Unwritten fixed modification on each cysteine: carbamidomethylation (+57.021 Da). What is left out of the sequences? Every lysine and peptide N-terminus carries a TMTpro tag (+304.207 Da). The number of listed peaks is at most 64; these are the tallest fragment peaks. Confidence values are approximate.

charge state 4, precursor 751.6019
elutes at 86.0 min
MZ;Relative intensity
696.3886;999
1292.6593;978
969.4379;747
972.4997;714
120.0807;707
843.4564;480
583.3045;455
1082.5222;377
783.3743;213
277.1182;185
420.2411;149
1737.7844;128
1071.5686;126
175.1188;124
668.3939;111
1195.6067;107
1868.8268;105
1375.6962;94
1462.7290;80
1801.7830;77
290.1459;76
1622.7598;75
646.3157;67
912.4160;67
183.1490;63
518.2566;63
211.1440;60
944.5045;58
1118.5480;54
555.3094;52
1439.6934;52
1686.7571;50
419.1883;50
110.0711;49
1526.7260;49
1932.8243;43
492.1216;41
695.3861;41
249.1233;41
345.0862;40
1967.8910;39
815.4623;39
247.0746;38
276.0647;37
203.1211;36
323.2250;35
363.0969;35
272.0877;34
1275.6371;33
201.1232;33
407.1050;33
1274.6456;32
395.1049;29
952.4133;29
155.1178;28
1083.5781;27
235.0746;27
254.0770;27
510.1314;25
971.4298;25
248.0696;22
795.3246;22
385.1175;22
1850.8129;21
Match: DYIFEVMDCSM[+15.9949]PLIGEHQVEDR - 0.99
Modified residues: oxidation on M11
Elemental formula: C123[13C]7H200N30[15N]2O43S3
Monoisotopic mass: 3002.3785 Da
Mass error: +0.0 ppm
Intensity explained: 95%
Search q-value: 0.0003
Precursor neutral mass: 3002.378 Da
Order not shown by the fragments: none
Fragment annotation: 175.12 -> y1, 290.15 -> y2, 419.19 -> y3, 518.26 -> y4, 646.32 -> y5, 783.37 -> y6, 912.42 -> y7, 969.44 -> y8, 1082.52 -> y9, 1195.61 -> y10, 1292.66 -> y11, 1439.69 -> y12, 1526.73 -> y13, 1686.76 -> y14, 1801.78 -> y15, 1932.82 -> y16, 420.24 -> b1, 583.30 -> b2, 696.39 -> b3, 843.46 -> b4, 972.50 -> b5, 1071.57 -> b6, 952.41 -> y8-NH3, 1274.65 -> y11-H2O, 1275.64 -> y11-NH3, 1375.70 -> y12-CH4SO, 1462.73 -> y13-CH4SO, 1622.76 -> y14-CH4SO, 1737.78 -> y15-CH4SO, 1868.83 -> y16-CH4SO, 1967.89 -> y17-CH4SO, 555.31 -> a2, 668.39 -> a3, 815.46 -> a4, 944.50 -> a5, 183.15 -> int(PL-CO), 211.14 -> int(PL), 235.07 -> int(SM[+15.9949]), 247.07 -> int(MD), 248.07 -> int(CS), 249.12 -> int(FE-CO), 276.06 -> int(DC), 277.12 -> int(FE), 345.09 -> int(DCS-H2O), 363.10 -> int(DCS), 395.10 -> int(CSM[+15.9949]), 407.11 -> int(MDC), 510.13 -> int(DCSM[+15.9949]), 110.07 -> imm H, 120.08 -> imm F

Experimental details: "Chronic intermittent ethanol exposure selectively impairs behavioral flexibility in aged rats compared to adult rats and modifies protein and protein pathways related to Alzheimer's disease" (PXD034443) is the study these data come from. organism=Rattus norvegicus. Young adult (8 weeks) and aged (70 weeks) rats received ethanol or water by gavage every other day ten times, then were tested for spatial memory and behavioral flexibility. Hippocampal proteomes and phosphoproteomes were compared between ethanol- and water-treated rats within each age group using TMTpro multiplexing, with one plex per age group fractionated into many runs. Experimental condition: material: hippocampus; time: young adult (8 weeks old at start); tmt mix: ethanol gavage and water gavage rats; fraction: 20. For digestion, trypsin was used. Measurements were performed with Q Exactive HF as the instrument.